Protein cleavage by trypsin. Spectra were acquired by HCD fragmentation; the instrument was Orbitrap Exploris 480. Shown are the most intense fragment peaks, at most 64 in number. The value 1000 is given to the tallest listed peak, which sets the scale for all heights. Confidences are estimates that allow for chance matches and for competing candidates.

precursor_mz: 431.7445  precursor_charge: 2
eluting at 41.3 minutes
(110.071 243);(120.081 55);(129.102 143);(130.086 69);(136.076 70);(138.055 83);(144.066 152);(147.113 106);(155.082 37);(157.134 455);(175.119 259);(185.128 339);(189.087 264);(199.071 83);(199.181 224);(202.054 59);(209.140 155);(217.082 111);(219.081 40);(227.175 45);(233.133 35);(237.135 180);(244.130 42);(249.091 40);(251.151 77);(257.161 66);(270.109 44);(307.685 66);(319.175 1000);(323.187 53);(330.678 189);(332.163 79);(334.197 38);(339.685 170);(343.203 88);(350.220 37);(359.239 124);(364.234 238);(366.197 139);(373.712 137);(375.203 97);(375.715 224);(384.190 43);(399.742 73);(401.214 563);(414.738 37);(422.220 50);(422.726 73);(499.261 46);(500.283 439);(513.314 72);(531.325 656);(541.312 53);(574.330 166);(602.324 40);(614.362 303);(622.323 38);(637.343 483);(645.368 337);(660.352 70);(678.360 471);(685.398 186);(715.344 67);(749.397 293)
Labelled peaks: 175.119 -> y1+ +R, 359.239 -> y3+ +AI, 531.325 -> y5+ +TA, 678.360 -> y6+ +M[Oxidation], 339.685 -> y6++, 749.397 -> y7+ +A, 375.203 -> y7++, 185.128 -> b2+ +LA, 332.163 -> b3+ +M[Oxidation], 513.314 -> y5-H2O+, 257.161 -> y5-H2O++, 614.362 -> y6-CH4SO+, 660.352 -> y6-H2O+, 307.685 -> y6-CH4SO++, 330.678 -> y6-H2O++, 685.398 -> y7-CH4SO+, 343.203 -> y7-CH4SO++, 366.197 -> y7-H2O++, 157.134 -> a2+, 399.742 -> p-CH4SO++, 244.130 -> int. TAA
ID: LAM[Oxidation]TAAIR, very strong
Modifications: oxidation on M3; Calculated monoisotopic mass: 861.4742 Da; Cleavages seen: 5 of 7; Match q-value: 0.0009; Observed mass: 861.474 Da
Likely co-fragmented peptide: LLHVPER, 2+, precursor 432.26. Ions: 227.175 -> b2+, 364.234 -> b3+, 401.214 -> y3+, 500.283 -> y4+, 637.343 -> y5+